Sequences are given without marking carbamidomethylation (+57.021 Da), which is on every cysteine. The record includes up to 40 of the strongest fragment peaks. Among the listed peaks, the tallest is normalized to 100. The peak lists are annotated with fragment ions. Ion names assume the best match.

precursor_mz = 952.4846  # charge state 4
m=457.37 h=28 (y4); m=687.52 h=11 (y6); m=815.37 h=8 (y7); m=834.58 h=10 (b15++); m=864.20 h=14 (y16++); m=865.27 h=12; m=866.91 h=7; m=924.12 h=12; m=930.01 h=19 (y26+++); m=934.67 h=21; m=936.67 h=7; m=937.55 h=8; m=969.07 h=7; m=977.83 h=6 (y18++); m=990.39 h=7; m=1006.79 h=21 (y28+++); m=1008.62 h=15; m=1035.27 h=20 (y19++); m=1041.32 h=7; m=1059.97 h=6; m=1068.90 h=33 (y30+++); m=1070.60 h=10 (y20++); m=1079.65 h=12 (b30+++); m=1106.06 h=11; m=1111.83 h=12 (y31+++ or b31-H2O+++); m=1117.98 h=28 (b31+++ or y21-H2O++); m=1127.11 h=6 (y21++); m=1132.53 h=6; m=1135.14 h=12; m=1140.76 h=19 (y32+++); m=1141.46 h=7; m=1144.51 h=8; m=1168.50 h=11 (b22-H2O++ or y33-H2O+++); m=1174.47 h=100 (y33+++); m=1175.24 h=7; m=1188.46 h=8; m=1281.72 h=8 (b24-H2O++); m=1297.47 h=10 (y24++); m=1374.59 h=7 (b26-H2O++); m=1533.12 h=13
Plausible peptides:
  [Delta:H(2)C(2)]-LFTSESVTEGHPDKIADQVSDAILDAILKDDPNAR | 50%
Neutral mass: 3805.909 Da

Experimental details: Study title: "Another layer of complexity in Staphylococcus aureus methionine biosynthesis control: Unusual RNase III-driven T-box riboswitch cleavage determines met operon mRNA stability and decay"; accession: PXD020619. Sample source (organism): Staphylococcus aureus subsp. aureus str. Newman. enzyme=trypsin. Fragmentation was carried out by CID. Expect fragment mass errors of up to 0.5 m/z.